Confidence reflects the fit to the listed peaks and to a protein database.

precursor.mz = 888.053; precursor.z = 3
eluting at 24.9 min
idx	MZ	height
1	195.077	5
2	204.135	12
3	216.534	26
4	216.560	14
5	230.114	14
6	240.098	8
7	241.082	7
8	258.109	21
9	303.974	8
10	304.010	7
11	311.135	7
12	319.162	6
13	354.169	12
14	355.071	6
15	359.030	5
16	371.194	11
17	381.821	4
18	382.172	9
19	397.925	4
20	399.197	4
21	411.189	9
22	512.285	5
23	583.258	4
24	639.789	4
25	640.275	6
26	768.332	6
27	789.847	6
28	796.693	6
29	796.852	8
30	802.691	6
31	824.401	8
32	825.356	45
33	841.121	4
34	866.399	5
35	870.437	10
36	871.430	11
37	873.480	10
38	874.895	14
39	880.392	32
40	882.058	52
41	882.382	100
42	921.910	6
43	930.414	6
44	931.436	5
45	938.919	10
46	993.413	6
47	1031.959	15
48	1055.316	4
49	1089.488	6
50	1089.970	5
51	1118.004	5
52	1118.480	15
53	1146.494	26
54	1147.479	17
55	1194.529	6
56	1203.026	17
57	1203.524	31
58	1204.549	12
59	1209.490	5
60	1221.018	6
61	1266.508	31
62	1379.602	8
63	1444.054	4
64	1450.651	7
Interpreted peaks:
204.135 y2 +GK
319.162 y3 +D
639.789 y12^2
768.332 y14^2 +QE
796.852 y15^2 +G
825.356 y16^2 +G
874.895 y17^2 +V
938.919 y18^2 +Q
1031.959 y20^2 +GE
1146.494 y23^2 +GGD
1203.026 y24^2 +L
258.109 b2 +QE
371.194 b3 +L
1203.524 y11-H2O
930.414 y18-NH3^2
1194.529 y24-NH3^2
240.098 b2-H2O
241.082 b2-NH3
354.169 b3-NH3
411.189 b4-NH3
1221.018 b24-H2O^2
230.114 a2
882.058 p-H2O^3
882.382 p-NH3^3
Rank 1: QELGGDGEQVGGQEGRESNTGEEDGK (prob. 90%)
Theoretical neutral mass: 2661.1386 Da
Bond coverage: 11 of 25
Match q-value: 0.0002
Source protein: A-kinase anchoring protein 12 (AKAP12, A0A3Q1MSB2)
Species: Bos taurus
Residues the ladder does not order: Q1-E2, G4-D6, G7-E8, Q13-E14, G15-E23, G25-K26

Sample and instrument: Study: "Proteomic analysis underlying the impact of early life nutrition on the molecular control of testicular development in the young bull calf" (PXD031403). Origin (species): Bos taurus. Sample details: material: testes parenchyma. Protease: trypsin. The peptide ions were fragmented by HCD; the mass spectrometer was Q Exactive.